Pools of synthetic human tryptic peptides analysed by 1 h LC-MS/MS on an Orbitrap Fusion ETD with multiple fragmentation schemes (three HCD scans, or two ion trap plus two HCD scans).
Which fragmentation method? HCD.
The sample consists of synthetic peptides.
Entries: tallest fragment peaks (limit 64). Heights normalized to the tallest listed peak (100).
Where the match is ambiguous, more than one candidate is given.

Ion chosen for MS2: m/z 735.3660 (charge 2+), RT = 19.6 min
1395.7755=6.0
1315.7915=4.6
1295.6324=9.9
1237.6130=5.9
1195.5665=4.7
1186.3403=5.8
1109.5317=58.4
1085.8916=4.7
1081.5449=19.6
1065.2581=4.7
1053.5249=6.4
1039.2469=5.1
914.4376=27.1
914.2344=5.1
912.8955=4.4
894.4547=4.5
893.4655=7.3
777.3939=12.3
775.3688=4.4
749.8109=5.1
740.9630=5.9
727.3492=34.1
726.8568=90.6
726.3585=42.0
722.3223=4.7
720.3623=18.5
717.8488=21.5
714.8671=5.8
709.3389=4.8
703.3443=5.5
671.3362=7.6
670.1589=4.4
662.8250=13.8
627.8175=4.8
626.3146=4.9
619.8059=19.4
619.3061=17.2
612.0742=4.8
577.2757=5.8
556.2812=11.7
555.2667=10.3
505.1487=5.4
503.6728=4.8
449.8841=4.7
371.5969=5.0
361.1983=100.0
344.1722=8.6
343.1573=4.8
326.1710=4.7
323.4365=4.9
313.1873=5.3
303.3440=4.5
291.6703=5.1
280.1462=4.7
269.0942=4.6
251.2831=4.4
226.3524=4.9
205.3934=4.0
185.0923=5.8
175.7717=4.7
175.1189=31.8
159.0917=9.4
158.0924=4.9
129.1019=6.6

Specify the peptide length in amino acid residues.
Length: 13 residues.

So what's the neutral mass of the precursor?
The calculation (m/z − 1.00728) × 2 returns 1468.717 Da.

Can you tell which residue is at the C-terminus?
That is arginine (R).

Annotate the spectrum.
158.0924 is y1-NH3; 159.0917 is immonium W; 175.1189 is y1; 185.0923 is int. SP; 344.1722 is y2-NH3; 361.1983 is y2; 555.2667 is b11^2+; 556.2812 is b6; 577.2757 is y4; 619.3061 is y10-NH3^2+; 619.8059 is y10-NH3^2+ iso1; 627.8175 is y10^2+; 662.8250 is y11-NH3^2+; 671.3362 is y11^2+; 726.3585 is p-H2O^2+; 726.8568 is p-NH3^2+; 777.3939 is y6; 893.4655 is b9; 914.4376 is y7; 1053.5249 is y8-NH3; 1081.5449 is a11; 1109.5317 is b11; 1237.6130 is y10-NH3; 1295.6324 is b12

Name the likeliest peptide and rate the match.
GASPSRHSISEWR
Probability correct: 0.99

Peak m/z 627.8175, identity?
That's y10^2+ at m/z 627.8175, in other words the last 10 residues (PSRHSISEWR), charge 2+.

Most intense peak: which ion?
m/z 361.1983 is identified as y2, representing the last 2 residues (WR), charge 1+.

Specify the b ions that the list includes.
b6, b9, b11 and b12.